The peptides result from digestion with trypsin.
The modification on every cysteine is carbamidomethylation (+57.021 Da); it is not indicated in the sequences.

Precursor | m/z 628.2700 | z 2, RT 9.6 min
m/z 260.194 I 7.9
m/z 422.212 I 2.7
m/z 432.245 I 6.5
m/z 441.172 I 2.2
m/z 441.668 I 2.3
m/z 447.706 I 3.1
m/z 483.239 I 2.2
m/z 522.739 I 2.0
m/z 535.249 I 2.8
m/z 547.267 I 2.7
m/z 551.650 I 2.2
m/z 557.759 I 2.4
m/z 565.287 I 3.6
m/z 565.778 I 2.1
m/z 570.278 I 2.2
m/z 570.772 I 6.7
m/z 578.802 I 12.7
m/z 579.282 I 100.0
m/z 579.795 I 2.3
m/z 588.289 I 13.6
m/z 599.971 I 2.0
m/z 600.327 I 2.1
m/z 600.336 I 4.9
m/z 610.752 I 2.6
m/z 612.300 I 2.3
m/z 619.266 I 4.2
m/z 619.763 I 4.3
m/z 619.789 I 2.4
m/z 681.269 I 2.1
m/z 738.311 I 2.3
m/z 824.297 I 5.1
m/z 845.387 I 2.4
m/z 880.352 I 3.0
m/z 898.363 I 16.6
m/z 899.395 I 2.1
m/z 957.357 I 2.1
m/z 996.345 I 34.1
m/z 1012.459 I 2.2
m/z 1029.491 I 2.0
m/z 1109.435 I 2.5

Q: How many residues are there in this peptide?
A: The peptide is 11 residues long.

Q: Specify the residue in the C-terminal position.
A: K = lysine.

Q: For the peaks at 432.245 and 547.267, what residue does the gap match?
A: The observed gap, 115.022, agrees with the residue mass of aspartate (D), 115.027.

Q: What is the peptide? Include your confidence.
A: ARAS(+79.97)NEDGDIK - firm

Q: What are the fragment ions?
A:
| m/z | ion |
|---|---|
| 260.19 | y2 |
| 432.25 | y4 |
| 547.27 | y5 |
| 579.28 | p-H3PO4^2+ |
| 619.27 | p-H2O^2+ |
| 619.76 | p-NH3^2+ |
| 824.30 | b7 |
| 898.36 | b9-H3PO4 |
| 957.36 | y8 |
| 996.35 | b9 |
| 1109.44 | b10 |